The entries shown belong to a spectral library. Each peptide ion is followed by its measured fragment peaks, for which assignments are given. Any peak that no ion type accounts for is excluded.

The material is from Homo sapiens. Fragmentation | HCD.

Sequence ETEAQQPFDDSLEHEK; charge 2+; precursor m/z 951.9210
1216.550; 100.0 y10
342.130; 25.1 b3-H2O
1327.577; 21.0 y11-NH3
413.166; 20.9 b4-H2O
413.215; 14.6 y3
213.087; 13.6 b2-H2O
742.374; 13.2 y6
311.135; 12.9 int. EAQ-H2O
857.400; 12.0 y7
129.103; 10.9 y1-H2O
1198.542; 9.8 y10-H2O
559.238; 9.8 b5
360.142; 9.6 b3
200.103; 8.2 int. AQ
201.087; 7.8 int. EA
1455.651; 7.4 y12-NH3
1326.599; 7.3 y11-H2O
972.430; 7.0 y8
541.228; 6.9 b5-H2O
669.285; 6.7 b6-H2O
231.098; 6.7 b2
328.162; 6.5 int. AQQ
1119.498; 5.8 y9
257.124; 5.8 int. QQ
431.176; 5.6 b4
1344.616; 5.3 y11
687.295; 5.2 b6
1199.531; 3.5 y10-NH3
542.260; 3.2 y4
110.072; 2.9 immonium H
430.193; 2.9 int. TEAQ
943.414; 2.7 parent-NH3 2+
183.077; 2.7 int. EA-H2O
608.778; 2.5 y10 2+
329.145; 2.5 int. EAQ
457.203; 2.4 int. EAQQ
728.319; 2.4 y12-NH3 2+
302.134; 2.2 int. TEA
ID confidence: 0.99